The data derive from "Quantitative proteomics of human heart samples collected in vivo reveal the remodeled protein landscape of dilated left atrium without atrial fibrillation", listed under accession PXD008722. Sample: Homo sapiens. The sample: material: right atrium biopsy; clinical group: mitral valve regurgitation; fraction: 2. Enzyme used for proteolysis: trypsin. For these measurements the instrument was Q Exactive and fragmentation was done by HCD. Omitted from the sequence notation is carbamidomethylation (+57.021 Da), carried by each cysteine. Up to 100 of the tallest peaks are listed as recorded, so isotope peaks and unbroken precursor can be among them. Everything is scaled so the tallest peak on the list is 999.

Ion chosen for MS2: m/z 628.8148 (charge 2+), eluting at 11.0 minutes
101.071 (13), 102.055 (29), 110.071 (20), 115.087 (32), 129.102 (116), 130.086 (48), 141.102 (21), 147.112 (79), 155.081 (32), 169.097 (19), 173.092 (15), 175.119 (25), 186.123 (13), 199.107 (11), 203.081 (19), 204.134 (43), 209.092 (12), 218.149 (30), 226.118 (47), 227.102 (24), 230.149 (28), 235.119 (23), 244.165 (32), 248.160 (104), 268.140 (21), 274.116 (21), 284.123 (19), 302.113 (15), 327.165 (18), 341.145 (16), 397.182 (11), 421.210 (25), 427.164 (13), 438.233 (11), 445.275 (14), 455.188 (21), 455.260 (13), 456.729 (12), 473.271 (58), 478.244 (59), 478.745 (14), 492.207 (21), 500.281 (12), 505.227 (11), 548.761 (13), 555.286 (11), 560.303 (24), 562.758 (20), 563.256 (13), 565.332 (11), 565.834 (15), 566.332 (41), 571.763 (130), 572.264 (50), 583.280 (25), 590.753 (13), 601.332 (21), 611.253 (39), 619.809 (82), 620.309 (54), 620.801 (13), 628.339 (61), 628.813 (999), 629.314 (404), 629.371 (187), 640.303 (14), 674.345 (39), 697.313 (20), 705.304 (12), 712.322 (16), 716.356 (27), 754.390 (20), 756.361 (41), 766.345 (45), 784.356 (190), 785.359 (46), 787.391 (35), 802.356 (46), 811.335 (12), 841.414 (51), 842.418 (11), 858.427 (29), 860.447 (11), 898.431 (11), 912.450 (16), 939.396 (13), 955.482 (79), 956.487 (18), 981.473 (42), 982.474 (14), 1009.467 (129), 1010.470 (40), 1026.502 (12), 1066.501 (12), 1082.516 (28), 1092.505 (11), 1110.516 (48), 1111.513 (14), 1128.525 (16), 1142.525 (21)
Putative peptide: [Gln->pyro-Glu]-QRESVGGSPQTK
Probability correct: 0.99
Could also be: -
Calculated monoisotopic mass: 1255.6157 Da; Error: -0.5 ppm; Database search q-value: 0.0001; Neutral mass: 1255.615 Da; Order taken from the database: Q1-R2, S4-V5, P9-Q10
Assignments: 101.07 immonium Q, 102.06 immonium E, 129.10 y1-H2O, 130.09 y1-NH3, 147.11 y1, 230.15 y2-H2O, 248.16 y2, 268.14 b2, 327.17 internal PQT, 397.18 b3, 455.26 y4-H2O, 473.27 y4, 555.29 a5, 560.30 y5, 583.28 b5, 619.81 precursor-H2O^2, 620.31 precursor-H2O^2+i, 628.81 precursor^2, 629.31 precursor^2+i, 640.30 b6, 674.35 y7, 756.36 a8, 766.35 b8-H2O, 784.36 b8, 785.36 b8+i, 860.45 y9, 981.47 a10, 982.47 a10+i, 1009.47 b10, 1010.47 b10+i, 1082.52 a11, 1092.51 b11-H2O, 1110.52 b11, 1111.51 b11+i